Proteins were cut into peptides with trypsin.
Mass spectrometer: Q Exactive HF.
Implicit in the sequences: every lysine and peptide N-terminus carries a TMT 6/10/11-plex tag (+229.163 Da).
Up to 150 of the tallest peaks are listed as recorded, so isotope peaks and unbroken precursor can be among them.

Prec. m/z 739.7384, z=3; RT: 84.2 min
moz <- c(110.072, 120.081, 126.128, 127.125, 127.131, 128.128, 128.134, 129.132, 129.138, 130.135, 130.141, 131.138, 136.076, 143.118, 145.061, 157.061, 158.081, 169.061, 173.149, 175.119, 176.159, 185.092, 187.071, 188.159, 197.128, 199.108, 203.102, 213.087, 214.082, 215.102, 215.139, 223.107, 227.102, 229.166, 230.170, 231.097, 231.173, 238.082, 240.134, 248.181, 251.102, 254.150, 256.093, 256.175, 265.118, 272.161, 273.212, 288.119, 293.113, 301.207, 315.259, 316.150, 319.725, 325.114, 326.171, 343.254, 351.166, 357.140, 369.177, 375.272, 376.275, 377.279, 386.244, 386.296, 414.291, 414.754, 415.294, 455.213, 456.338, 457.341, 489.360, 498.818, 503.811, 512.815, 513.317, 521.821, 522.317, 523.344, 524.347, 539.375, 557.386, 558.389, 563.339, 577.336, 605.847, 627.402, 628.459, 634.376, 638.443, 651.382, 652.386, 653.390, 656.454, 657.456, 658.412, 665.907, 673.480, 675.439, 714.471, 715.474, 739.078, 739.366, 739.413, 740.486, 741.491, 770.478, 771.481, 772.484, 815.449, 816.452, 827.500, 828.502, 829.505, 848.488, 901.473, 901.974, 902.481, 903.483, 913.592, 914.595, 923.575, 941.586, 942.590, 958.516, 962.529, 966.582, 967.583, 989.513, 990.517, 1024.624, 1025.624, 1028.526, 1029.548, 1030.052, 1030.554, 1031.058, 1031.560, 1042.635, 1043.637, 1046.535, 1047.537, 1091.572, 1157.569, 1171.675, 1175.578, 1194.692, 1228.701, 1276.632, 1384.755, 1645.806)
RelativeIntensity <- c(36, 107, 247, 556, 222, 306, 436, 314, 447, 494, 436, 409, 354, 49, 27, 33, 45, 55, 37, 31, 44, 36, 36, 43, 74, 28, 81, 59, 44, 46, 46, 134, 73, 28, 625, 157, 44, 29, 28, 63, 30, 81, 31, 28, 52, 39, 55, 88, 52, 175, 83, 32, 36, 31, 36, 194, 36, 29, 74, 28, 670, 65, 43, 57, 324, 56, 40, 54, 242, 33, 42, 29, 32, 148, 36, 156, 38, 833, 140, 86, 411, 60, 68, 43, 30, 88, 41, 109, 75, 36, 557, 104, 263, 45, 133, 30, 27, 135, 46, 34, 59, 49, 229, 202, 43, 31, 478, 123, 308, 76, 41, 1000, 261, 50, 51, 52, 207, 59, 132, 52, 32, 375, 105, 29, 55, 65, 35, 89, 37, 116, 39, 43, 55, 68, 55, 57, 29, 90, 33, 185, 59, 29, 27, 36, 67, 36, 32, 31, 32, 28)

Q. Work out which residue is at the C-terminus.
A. Lysine, K.

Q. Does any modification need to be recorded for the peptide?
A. No modifications to list.

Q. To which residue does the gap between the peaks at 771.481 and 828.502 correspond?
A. A residue mass of 57.021, that of glycine (G), matches the observed gap of 57.021.

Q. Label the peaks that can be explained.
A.
immonium F 120.08
reporter ion 126.13
reporter ion 127.13
reporter ion 127.13
reporter ion 128.13
reporter ion 128.13
reporter ion 129.13
reporter ion 129.14
reporter ion 130.14
reporter ion 130.14
reporter ion 131.14
immonium Y 136.08
internal GS 145.06
internal EG-H2O 169.06
internal EG 187.07
internal LT-H2O 197.13
internal TE-CO 203.10
internal TE-H2O 213.09
internal VD 215.10
internal LT 215.14
internal SY-CO 223.11
cleaved tag 230.17
internal TE 231.10
cleaved tag M+1 231.17
internal SY 251.10
internal GLT-H2O 254.15
internal YE-CO 265.12
internal GLT 272.16
internal TEG 288.12
internal YE 293.11
a1 315.26
internal TVD 316.15
b1 343.25
y1 376.28
y1 M+1 377.28
b2 456.34
b2 M+1 457.34
y2 523.34
y2 M+1 524.35
b3-H2O 539.38
b3 557.39
b3 M+1 558.39
a4 628.46
y3-H2O 634.38
b4-H2O 638.44
y3 652.39
y3 M+1 653.39
b4 656.45
b4 M+1 657.46
b5 771.48
b5 M+1 772.48
y4 815.45
y4 M+1 816.45
b6 828.50
b6 M+1 829.51
y5 902.48
y5 M+1 903.48
a7 913.59
a7 M+1 914.60
b7-H2O 923.58
b7 941.59
b7 M+1 942.59
y6 989.51
y6 M+1 990.52
b8-H2O 1024.62
b8-H2O M+1 1025.62
y7-H2O 1028.53
b8 1042.64
b8 M+1 1043.64
y7 1046.54
y7 M+1 1047.54
y8-H2O 1157.57
b9 1171.68
y8 1175.58
b10 1228.70
y9 1276.63
b12-H2O 1384.76

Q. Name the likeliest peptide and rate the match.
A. ILTVDGLTEGSSYEFK (confidence 99%)

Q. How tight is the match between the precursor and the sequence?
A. The computed m/z is 739.7400; the error is therefore -2.2 ppm.

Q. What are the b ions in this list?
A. b1, b2, b3, b4, b5, b6, b7, b8, b9 and b10.

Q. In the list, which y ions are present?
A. y1, y2, y3, y4, y5, y6, y7, y8 and y9.